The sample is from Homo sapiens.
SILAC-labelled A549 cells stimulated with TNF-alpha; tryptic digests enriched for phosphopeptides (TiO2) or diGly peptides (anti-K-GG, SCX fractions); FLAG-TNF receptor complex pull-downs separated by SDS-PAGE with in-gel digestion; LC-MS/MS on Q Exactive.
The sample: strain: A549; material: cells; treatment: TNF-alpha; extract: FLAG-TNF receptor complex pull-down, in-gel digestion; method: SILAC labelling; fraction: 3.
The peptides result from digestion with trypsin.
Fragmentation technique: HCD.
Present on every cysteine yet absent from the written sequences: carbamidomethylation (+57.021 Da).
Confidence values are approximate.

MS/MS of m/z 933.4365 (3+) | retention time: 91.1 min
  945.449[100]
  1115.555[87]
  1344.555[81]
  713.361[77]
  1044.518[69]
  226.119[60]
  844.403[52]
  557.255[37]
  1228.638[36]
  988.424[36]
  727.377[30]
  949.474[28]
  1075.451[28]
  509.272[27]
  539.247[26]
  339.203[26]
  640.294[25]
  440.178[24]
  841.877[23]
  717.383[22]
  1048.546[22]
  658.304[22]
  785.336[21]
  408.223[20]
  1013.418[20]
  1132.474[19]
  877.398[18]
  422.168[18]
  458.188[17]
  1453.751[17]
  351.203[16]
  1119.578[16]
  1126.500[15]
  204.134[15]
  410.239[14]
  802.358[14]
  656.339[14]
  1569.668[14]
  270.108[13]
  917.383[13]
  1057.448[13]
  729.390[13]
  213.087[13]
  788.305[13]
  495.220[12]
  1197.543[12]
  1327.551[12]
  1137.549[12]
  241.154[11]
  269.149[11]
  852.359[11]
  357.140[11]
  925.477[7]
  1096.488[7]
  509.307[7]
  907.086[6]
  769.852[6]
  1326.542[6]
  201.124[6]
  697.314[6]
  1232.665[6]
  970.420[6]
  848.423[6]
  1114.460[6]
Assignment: SGPSEVTGSDASGPDPQLAVTMGFTGFGK at M+1
Reliability: 90%
Chemical formula: C120H185N31O44S
Calculated monoisotopic mass: 2796.2912 Da
Explained intensity: 76%
Bonds covered: 20 of 28
Taxon: Homo sapiens
Neutral mass: 2797.288 Da (M+1 peak)
Order not shown by the fragments: S1-E5, G8-S9, P14-D15, P16-Q17, G28-K29
Annotation: 204.134 = y2; 351.203 = y3; 408.223 = y4; 509.272 = y5; 656.339 = y6; 713.361 = y7; 844.403 = y8; 945.449 = y9; 1044.518 = y10; 1115.555 = y11; 1228.638 = y12; 1453.751 = y14; 727.377 = y14(2+); 458.188 = b5; 557.255 = b6; 658.304 = b7; 802.358 = b9; 917.383 = b10; 988.424 = b11; 1075.451 = b12; 1132.474 = b13; 1344.555 = b15; 1569.668 = b17; 440.178 = b5-H2O; 539.247 = b6-H2O; 640.294 = b7-H2O; 697.314 = b8-H2O; 1057.448 = b12-H2O; 1114.460 = b13-H2O; 1326.542 = b15-H2O; 201.124 = internal VT; 213.087 = internal PD; 226.119 = internal PQ; 270.108 = internal GPD; 339.203 = internal PQL; 357.140 = internal SGPD; 410.239 = internal PQLA; 509.307 = internal PQLAV; 1327.551 = b15-H2O 13C